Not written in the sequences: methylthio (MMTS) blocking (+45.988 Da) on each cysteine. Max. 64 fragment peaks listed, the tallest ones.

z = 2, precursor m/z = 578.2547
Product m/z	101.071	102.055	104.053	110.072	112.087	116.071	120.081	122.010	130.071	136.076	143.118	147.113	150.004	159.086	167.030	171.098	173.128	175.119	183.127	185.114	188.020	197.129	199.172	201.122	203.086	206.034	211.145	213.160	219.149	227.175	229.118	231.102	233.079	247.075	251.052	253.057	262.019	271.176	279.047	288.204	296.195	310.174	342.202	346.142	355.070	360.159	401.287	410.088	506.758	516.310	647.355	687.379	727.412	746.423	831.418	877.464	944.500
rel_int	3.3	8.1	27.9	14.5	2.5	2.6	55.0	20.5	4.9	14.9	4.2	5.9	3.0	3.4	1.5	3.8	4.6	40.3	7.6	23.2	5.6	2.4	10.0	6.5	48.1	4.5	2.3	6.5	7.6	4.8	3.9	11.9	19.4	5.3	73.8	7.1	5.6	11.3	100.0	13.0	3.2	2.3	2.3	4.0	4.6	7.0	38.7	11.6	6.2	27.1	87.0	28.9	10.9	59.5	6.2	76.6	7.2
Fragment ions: immonium E = 102.055; immonium M = 104.053; immonium R-NH3 = 112.087; a(1) = 122.010; y(1) = 175.119; int(DI-CO) = 201.122; int(IL) = 227.175; int(DI) = 229.118; int(MD) = 247.075; a(2) = 251.052; y(2)-NH3 = 271.176; b(2) = 279.047; y(2) = 288.204; int(DIL) = 342.202; int(VMD) = 346.142; int(EMV) = 360.159; y(3) = 401.287; b(3) = 410.088; y(4) = 516.310; y(5) = 647.355; y(6) = 746.423; y(7) = 877.464
Assignment: CEMVMDILR
Assignment confidence: confident, 99%
PTMs: only the fixed ones | Monoisotopic mass: 1154.4956 Da | Intensity explained: 64% | Source protein: Far upstream element-binding protein 2 (KHSRP, Q8UVD9) | Position in protein: 359-367 | Taxon: Gallus gallus | Order not shown by the fragments: C1-E2

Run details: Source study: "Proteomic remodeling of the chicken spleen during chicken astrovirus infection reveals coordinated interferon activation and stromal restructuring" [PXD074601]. Organism of origin: Gallus gallus. Conditions of this sample: strain: specific-pathogen-free White Leghorn; material: spleen; time: 4 days post-infection. The protein sample was treated with trypsin for digestion. Instrument used: Q Exactive.